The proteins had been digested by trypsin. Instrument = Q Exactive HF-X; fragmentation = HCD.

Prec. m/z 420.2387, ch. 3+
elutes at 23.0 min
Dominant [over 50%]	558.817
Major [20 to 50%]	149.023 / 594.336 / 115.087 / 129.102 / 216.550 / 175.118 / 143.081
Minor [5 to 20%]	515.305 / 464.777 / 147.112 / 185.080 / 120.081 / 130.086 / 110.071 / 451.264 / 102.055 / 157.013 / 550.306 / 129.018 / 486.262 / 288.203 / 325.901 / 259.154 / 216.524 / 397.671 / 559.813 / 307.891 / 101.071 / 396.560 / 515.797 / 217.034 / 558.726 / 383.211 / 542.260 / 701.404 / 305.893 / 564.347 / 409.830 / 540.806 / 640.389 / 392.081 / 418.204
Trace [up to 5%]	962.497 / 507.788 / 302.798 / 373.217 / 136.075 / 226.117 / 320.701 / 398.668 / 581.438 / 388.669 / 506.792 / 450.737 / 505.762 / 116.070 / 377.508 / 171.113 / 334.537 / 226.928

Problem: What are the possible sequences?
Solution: {"AASTARHLYLR": "99%"}

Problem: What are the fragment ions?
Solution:
- imm. H, 110.071
- a_2, 115.087
- imm. Y, 136.075
- b_2, 143.081
- y_1, 175.118
- y_2, 288.203
- y_10(3+), 396.560
- y_3, 451.264
- y_7(2+), 464.777
- b_9(2+), 486.262
- y_8-NH3(2+), 506.792
- y_8(2+), 515.305
- y_9-NH3(2+), 550.306
- y_9(2+), 558.817
- y_4, 564.347
- y_10(2+), 594.336
- y_5, 701.404